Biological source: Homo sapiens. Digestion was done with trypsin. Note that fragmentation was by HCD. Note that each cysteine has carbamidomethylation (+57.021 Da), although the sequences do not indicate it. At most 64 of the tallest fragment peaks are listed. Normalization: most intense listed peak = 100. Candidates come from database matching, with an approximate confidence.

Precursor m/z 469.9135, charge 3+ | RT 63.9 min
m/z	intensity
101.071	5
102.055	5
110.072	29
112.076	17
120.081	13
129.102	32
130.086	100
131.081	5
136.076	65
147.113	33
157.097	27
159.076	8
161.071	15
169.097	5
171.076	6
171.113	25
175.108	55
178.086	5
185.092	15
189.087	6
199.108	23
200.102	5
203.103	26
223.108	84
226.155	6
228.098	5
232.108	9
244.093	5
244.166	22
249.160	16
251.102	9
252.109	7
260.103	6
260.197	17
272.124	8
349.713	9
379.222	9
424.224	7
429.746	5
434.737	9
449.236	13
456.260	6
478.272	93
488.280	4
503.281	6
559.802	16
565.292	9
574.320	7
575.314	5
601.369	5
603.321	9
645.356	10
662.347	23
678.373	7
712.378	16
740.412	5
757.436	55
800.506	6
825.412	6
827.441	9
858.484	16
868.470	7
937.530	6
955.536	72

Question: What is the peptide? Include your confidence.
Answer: TTSYPTPRPYPK
Assignment confidence: almost certain
Also possible: nothing close

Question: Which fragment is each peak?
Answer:
  129.102 y(1)-H2O
  130.086 y(1)-NH3
  136.076 imm. Y
  147.113 y(1)
  171.076 internal TS-H2O
  171.113 internal PT-CO
  175.108 a(2)
  185.092 b(2)-H2O
  189.087 internal TS
  199.108 internal PT
  203.103 b(2)
  223.108 internal SY-CO
  226.155 y(2)-H2O
  244.166 y(2)
  251.102 internal SY
  272.124 b(3)-H2O
  379.222 y(6)^2+
  429.746 y(7)^2+
  478.272 y(8)^2+
  559.802 y(9)^2+
  603.321 y(10)^2+
  712.378 internal PTPRPY
  740.412 y(6)-NH3
  757.436 y(6)
  858.484 y(7)
  937.530 y(8)-H2O
  955.536 y(8)

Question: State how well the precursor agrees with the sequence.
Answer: Expected m/z 469.9137; deviation -0.5 ppm.